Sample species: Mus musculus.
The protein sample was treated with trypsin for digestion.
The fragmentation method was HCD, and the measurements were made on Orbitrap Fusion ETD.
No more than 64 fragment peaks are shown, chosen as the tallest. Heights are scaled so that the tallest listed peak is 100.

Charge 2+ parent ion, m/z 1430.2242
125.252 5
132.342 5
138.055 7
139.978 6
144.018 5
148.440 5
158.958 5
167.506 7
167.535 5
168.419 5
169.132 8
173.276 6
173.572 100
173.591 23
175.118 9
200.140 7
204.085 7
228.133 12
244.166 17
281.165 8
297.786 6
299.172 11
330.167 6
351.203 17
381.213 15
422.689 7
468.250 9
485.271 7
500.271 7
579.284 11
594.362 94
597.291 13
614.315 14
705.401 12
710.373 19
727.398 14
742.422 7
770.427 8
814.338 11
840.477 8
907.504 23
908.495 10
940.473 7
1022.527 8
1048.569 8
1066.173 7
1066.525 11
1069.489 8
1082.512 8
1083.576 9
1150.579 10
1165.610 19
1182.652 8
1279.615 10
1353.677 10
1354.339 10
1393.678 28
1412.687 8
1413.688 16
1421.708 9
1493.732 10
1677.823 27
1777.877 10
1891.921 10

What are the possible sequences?
QVAVSELLENVGQVNEQDGGAQPGPVPK
Reliability: confident

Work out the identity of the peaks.
a(2) at 200.140 | b(2) at 228.133 | y(2) at 244.166 | b(3)-H2O at 281.165 | b(3) at 299.172 | internal-SEL at 330.167 | internal-PGPV at 351.203 | b(4)-NH3 at 381.213 | b(5)-NH3 at 468.250 | b(5) at 485.271 | y(6) at 594.362 | b(6)-NH3 at 597.291 | b(6) at 614.315 | y(7)-NH3 at 705.401 | b(7)-NH3 at 710.373 | b(7) at 727.398 | b(8) at 840.477 | y(10) at 907.504 | y(11) at 1022.527 | b(10)-NH3 at 1066.525 | b(10) at 1083.576 | y(12) at 1150.579 | b(11)-NH3 at 1165.610 | b(11) at 1182.652 | y(13) at 1279.615 | y(14) at 1393.678 | precursor-NH3^2+ at 1421.708 | y(17) at 1677.823

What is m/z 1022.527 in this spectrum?
m/z 1022.527 is labelled y(11), which refers to the last 11 residues (DGGAQPGPVPK), charge 1+.